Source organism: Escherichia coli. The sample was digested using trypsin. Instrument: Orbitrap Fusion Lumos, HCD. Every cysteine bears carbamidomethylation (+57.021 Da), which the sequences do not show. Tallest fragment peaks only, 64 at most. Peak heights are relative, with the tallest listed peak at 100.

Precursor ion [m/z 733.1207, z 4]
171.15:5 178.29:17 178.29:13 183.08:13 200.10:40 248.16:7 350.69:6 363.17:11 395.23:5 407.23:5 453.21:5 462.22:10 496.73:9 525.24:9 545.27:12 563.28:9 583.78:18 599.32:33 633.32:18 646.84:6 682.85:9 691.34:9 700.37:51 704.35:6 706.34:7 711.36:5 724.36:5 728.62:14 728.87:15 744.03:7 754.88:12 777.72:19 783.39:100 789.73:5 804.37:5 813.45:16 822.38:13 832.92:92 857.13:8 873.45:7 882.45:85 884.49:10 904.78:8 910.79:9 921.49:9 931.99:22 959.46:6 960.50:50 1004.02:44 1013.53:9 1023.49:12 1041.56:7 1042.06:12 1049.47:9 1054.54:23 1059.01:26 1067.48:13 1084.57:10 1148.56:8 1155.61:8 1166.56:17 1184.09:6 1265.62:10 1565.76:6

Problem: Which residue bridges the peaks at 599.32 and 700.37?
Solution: A difference of 101.05 is observed; it matches threonine (T), residue mass 101.05.

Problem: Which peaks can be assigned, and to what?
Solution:
ion	m/z
b2-NH3	183.08
b2	200.10
y2	248.16
y6++	350.69
b3	363.17
y3	395.23
y7++	407.23
int TGFF	453.21
b5-H2O	545.27
b5	563.28
y5	599.32
y12++	646.84
b7	691.34
y6	700.37
y13++	704.35
parent-H2O++++	728.62
parent-NH3++++	728.87
y14++	754.88
y15++	783.39
y24+++	789.73
b8-H2O	804.37
y7	813.45
b8	822.38
y16++	832.92
y17-H2O++	873.45
y17++	882.45
y8	884.49
y27+++	910.79
y18++	931.99
y19++	960.50
y20++	1004.02
y9	1013.53
b21++	1023.49
b11-H2O	1049.47
y21++	1054.54
b22++	1059.01
b11	1067.48
y10	1084.57
y11	1155.61
b12	1166.56
y24++	1184.09
b13	1265.62
y15	1565.76

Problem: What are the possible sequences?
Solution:
1. AQYSIAGMTSGVVVGTDHAAEAITGFFTK (confidence 0.99)

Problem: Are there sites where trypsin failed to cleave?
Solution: Zero missed sites.